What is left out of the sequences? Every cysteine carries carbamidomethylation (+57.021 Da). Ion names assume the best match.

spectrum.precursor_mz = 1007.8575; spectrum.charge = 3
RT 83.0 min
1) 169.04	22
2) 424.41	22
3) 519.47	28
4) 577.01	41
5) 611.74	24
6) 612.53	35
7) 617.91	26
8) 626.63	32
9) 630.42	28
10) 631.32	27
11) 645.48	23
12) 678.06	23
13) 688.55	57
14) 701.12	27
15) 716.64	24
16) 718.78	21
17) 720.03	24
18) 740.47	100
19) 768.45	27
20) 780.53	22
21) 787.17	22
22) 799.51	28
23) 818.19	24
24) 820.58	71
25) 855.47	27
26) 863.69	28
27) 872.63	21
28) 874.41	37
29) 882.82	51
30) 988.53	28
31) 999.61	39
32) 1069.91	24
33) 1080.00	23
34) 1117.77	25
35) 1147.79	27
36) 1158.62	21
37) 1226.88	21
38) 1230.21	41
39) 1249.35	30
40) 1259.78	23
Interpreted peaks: y4+ 519.47, y8+ 863.69, y12+ 1259.78, y12++ 630.42, b6+ 688.55, b11++ 577.01, b12++ 626.63, b16++ 818.19, b15++ or b7-NH3+ 768.45
Candidate peptides:
  RAAFELPPNGVVNLGVGAPEGISSVANEEK 90%
Modified residues: none | Molecular formula: C132H213N37O44 | Error: -2.0 ppm | Cleavages seen: 7 of 29 | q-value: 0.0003 | Observed mass: 3020.551 Da | Order taken from the database: R1-L6, P7-V11, N13-V16, G17-A18, P19-I22, S23-A26, N27-K30

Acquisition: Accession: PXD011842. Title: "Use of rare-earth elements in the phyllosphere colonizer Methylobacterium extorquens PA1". Sample origin: Methylorubrum extorquens PA1. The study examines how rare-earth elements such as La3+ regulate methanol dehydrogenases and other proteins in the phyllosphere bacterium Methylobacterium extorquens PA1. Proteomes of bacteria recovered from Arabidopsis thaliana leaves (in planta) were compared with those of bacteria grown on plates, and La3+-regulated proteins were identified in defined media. Recorded for this sample: strain: PA1; material: bacterial cells. The peptides result from digestion with trypsin. Mass spectrometer: Orbitrap Fusion. Fragmentation method: HCD. Expect fragment mass errors of up to 0.5 m/z.